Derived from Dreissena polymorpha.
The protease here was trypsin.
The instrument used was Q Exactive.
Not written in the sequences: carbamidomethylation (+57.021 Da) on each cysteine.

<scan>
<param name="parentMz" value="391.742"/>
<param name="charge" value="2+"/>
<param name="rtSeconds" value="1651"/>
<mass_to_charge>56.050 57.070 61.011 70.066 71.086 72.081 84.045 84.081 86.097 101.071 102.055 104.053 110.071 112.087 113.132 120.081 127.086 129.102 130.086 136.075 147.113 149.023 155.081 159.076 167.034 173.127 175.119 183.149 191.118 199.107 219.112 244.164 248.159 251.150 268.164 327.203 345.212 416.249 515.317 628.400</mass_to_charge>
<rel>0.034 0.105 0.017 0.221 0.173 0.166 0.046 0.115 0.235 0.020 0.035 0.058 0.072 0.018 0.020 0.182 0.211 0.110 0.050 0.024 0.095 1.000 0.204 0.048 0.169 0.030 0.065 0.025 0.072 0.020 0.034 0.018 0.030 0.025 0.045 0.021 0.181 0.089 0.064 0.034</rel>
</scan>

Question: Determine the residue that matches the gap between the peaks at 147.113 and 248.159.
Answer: The gap comes to 101.046. The residue that fits is threonine (T), residue mass 101.048.

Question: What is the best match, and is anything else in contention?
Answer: GPLVAPTK (prob. 0.99)

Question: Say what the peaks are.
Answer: 86.097 (imm(L/I)) | 70.066 (imm(P)) | 127.086 (a2) | 155.081 (b2) | 345.212 (y3) | 72.081 (imm(V)) | 84.081 (imm(K-NH3)) | 129.102 (y1-H2O) | 147.113 (y1) | 416.249 (y4) | 515.317 (y5) | 130.086 (y1-NH3) | 268.164 (b3) | 628.400 (y6) | 248.159 (y2) | 327.203 (y3-H2O)

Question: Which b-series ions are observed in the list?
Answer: b2 and b3.